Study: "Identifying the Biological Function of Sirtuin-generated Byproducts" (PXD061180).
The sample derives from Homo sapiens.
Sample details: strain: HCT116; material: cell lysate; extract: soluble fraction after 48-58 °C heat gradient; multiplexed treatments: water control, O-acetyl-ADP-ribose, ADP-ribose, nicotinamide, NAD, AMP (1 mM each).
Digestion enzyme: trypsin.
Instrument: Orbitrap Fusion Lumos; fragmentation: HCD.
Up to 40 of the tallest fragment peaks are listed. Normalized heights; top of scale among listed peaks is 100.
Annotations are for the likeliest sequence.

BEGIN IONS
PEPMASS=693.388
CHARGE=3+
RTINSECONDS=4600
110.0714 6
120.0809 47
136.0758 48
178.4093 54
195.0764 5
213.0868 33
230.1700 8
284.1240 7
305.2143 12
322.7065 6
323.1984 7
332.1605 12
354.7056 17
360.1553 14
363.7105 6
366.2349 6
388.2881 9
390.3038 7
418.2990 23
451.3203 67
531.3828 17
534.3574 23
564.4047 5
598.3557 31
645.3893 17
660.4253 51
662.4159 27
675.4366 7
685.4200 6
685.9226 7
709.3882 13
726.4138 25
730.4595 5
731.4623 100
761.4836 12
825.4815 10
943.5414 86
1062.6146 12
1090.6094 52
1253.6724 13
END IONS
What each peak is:
y1	451.32
y2	598.36
y3	726.41
y3++	363.71
y4	825.48
b1	418.30
b2	531.38
b3	660.43
b4	731.46
b6	943.54
b7	1090.61
b8	1253.67
y2-CH4SO	534.36
y3-CH4SO	662.42
y3-NH3	709.39
y4-CH4SO	761.48
a1	390.30
a7	1062.61
int(PD)	213.09
int(APD)	284.12
int(PDF)	360.16
imm(F)	120.08
imm(Y)	136.08
cleaved tag	305.21
Sequence: (+304.21)-ILEAPDFYVQM(+15.99)K(+304.21)
Probability: 99%
Monoisotopic mass: 2077.1415 Da | Intensity explained: 81% | Measured neutral mass: 2077.142 Da | Order not shown by the fragments: P5-D6